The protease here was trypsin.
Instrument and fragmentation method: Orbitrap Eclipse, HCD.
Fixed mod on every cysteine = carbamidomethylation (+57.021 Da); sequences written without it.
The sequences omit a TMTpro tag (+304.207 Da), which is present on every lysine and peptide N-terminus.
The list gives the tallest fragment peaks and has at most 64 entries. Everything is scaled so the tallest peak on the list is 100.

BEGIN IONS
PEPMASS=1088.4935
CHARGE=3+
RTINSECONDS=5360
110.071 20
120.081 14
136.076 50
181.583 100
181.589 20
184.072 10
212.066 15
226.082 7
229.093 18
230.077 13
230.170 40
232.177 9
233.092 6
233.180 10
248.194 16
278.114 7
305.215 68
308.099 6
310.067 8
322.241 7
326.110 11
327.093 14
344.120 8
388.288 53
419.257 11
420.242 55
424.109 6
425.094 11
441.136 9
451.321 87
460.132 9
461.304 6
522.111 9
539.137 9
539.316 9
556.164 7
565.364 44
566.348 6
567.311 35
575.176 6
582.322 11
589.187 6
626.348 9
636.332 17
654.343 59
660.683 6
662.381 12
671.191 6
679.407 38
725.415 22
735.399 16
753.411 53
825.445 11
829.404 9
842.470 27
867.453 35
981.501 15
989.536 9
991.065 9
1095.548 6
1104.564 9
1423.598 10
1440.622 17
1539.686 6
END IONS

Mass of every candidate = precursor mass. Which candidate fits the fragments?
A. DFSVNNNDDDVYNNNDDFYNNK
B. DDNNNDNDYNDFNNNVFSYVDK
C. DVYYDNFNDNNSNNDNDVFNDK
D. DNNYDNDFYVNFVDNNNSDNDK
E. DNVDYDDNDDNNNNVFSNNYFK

A; DFSVNNNDDDVYNNNDDFYNNK. b and y ions matched to peaks: 15 for A, 3 for B, 3 for C, 3 for D and 3 for E.

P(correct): 99%
Peak identities: 120.081 imm. F; 136.076 imm. Y; 229.093 int(NN); 230.077 int(ND); 278.114 int(YN); 305.215 cleaved tag; 344.120 int(NND); 420.242 b1+; 451.321 y1+; 460.132 int(NDDD); 539.316 a2+; 565.364 y2+; 567.311 b2+; 626.348 a3+; 636.332 b3-H2O+; 654.343 b3+; 662.381 y3-NH3+; 679.407 y3+; 725.415 a4+; 735.399 b4-H2O+; 753.411 b4+; 825.445 y4-NH3+; 842.470 y4+; 867.453 b5+; 981.501 b6+; 989.536 y5+; 1095.548 b7+; 1104.564 y6+; 1423.598 b10-NH3+; 1440.622 b10+; 1539.686 b11+